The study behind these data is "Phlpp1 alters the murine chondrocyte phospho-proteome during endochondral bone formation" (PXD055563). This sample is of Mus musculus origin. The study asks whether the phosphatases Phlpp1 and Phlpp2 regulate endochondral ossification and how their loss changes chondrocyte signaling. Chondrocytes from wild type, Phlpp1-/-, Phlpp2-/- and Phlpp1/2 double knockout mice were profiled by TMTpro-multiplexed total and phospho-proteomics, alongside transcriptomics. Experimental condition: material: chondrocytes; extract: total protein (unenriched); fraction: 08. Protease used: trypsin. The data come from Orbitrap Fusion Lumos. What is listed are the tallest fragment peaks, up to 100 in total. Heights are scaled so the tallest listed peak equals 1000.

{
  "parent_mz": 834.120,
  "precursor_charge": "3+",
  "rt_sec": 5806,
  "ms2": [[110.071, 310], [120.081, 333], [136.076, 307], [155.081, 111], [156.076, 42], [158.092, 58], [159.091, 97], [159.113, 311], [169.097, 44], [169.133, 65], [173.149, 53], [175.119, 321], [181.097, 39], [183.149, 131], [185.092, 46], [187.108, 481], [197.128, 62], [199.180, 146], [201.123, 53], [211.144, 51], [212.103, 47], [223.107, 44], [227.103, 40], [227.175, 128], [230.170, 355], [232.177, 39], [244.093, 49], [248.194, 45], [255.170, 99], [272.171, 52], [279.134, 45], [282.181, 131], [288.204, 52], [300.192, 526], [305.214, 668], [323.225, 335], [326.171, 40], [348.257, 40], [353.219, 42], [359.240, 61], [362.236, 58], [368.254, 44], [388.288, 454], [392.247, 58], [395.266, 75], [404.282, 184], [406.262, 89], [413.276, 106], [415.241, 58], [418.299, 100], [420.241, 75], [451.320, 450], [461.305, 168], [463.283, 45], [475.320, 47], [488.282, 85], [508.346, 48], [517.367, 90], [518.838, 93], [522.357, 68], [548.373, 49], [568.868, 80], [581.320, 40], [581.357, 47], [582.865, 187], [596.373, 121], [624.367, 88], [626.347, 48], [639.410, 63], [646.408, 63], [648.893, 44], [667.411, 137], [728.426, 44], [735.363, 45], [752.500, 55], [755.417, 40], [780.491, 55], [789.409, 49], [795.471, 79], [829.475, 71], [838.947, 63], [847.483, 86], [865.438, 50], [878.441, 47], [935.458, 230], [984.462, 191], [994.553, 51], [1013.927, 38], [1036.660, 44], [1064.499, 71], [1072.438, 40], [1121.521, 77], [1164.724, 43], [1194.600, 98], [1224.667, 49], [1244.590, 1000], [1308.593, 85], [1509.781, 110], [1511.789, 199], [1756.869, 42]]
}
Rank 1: SVLLLAYK(tmtpro)PM(ox)EGNFEEIAR
Certainty: probable
Also possible: SVLLLAYK(tmtpro)P(ox)MEGNFEEIAR [unlikely]
Protein's organism: Mus musculus | Neutral mass: 2499.338 Da
Peak assignments for the leading candidate:
120.08  F immonium
136.08  Y immonium
158.09  y1-NH3
159.11  a2
169.10  b2-H2O
175.12  y1
187.11  b2
282.18  b3-H2O
300.19  b3
305.21  whole tag
359.24  y3
395.27  b4-H2O
413.28  b4
488.28  y4
508.35  b5-H2O
667.41  internal AYK(tmtpro)
780.49  internal LAYK(tmtpro)
878.44  y7
935.46  y8
1064.50  y9
1244.59  y11-CH4SO
1308.59  y11